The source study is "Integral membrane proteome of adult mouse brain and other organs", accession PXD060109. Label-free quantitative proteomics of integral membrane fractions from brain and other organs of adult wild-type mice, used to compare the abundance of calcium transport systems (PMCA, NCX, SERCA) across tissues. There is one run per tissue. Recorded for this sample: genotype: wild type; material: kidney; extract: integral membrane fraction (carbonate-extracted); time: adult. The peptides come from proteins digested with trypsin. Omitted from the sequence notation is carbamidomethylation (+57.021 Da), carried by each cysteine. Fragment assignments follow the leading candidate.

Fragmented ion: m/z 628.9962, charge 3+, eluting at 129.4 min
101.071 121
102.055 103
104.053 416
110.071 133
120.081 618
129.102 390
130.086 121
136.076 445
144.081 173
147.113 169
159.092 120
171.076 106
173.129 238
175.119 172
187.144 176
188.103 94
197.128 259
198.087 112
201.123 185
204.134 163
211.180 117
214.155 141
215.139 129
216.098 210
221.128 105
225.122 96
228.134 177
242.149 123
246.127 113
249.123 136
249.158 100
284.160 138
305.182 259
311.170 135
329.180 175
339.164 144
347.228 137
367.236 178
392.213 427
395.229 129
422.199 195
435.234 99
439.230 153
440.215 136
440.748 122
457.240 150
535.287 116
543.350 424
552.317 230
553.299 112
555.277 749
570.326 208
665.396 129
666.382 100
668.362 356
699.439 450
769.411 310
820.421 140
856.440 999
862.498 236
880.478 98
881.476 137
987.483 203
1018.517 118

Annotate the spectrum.
* 147.113 = y1 +K
* 204.134 = y2 +G
* 305.182 = y3 +T
* 392.213 = y4 +S
* 555.277 = y5 +Y
* 668.362 = y6 +I
* 769.411 = y7 +T
* 856.440 = y8 +S
* 987.483 = y9 +M
* 242.149 = b2 +QL
* 457.240 = b4 +NT
* 570.326 = b5 +I
* 129.102 = y1-H2O
* 130.086 = y1-NH3
* 225.122 = b2-NH3
* 339.164 = b3-NH3
* 439.230 = b4-H2O
* 440.215 = b4-NH3
* 552.317 = b5-H2O
* 553.299 = b5-NH3
* 665.396 = b6-H2O
* 666.382 = b6-NH3
* 881.476 = b8-NH3
* 101.071 = a1
* 214.155 = a2
* 187.144 = int. TI-CO
* 188.103 = int. NT-CO
* 197.128 = int. TI-H2O
* 198.087 = int. NT-H2O
* 215.139 = int. TI
* 216.098 = int. NT
* 228.134 = int. LN
* 311.170 = int. LNT-H2O
* 329.180 = int. LNT
* 104.053 = imm(M)
* 136.076 = imm(Y)

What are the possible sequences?
  QLNTILNTMSTIYSTGK, 0.99